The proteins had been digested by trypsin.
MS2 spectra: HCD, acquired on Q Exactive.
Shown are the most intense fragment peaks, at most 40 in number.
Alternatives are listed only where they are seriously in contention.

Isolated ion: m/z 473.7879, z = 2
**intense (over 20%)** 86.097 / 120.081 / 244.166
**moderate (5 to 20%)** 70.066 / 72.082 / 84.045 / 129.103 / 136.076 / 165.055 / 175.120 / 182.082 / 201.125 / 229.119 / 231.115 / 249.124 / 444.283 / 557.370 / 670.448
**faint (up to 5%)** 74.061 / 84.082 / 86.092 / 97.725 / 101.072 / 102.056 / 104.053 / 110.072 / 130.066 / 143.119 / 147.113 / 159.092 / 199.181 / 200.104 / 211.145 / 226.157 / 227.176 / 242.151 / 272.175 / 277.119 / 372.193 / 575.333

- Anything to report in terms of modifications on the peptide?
  No, nothing to report.

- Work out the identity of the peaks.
  147.113 = y1+, 244.166 = y2+, 444.283 = y4+, 557.370 = y5+, 670.448 = y6+, 277.119 = b2+, 129.103 = y1-H2O+, 226.157 = y2-H2O+, 372.193 = b3-H2O+, 102.056 = a1+, 249.124 = a2+, 199.181 = int. LI-CO, 201.125 = int. IS, 211.145 = int. LP, 227.176 = int. LI, 70.066 = imm. P, 84.045 = imm. E-H2O, 84.082 = imm. K-NH3, 86.097 = imm. L/I, 120.081 = imm. F

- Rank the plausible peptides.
  EFLISLPK (0.99)

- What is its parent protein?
  Uncharacterized protein (NEMVEDRAFT_v1g238021, A7RG62), residues 676 to 683.

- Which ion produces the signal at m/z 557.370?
  The peak at m/z 557.370 is assigned to y5+, which represents the last 5 residues (ISLPK), charge 1+.